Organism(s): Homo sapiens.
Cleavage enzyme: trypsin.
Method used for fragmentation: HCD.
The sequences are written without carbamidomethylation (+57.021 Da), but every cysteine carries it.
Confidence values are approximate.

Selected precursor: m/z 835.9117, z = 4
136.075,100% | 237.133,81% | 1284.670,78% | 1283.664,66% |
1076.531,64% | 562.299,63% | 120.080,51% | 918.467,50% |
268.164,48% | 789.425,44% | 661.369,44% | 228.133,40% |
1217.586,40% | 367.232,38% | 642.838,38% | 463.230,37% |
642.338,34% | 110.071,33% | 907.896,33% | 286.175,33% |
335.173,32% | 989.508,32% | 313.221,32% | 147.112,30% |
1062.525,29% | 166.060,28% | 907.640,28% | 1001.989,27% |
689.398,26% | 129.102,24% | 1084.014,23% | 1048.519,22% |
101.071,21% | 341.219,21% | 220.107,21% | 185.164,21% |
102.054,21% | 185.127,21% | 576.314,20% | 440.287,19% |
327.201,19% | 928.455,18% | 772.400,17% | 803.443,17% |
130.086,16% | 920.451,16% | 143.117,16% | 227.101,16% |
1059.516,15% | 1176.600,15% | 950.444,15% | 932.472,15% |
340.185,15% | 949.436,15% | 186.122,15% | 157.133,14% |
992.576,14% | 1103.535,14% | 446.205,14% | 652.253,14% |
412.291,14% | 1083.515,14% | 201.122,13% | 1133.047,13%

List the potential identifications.
* VHPEIINENGNPSYKYFYVSAEQVVQGMK - confident

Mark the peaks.
immonium Q = 101.07, immonium E = 102.05, immonium H = 110.07, immonium F = 120.08, y1-H2O = 129.10, y1-NH3 = 130.09, immonium Y = 136.08, y1 = 147.11, internal PE = 227.10, internal IN = 228.13, b2 = 237.13, internal QVV = 327.20, y3 = 335.17, internal PEI = 340.19, internal IIN = 341.22, y4-NH3 = 446.21, b4 = 463.23, y5 = 562.30, b5 = 576.31, y6 = 661.37, b6 = 689.40, y7-NH3 = 772.40, y7 = 789.43, b7 = 803.44, y8 = 918.47, b16²⁺ = 928.46, b8 = 932.47, y9 = 989.51, b17²⁺ = 1001.99, y10-NH3 = 1059.52, y18²⁺ = 1062.53, y10 = 1076.53, b18²⁺ = 1083.52, b18²⁺ 13C = 1084.01, b10 = 1103.54, b19²⁺ = 1133.05, b11 = 1217.59

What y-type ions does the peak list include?
y1, y3, y5, y6, y7, y8, y9, y10 and y18.

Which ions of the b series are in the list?
b2, b4, b5, b6, b7, b8, b10, b11, b16, b17, b18 and b19.

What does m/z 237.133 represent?
The peak at m/z 237.133 is the ion b2, which here means the first 2 residues (VH), charge 1+.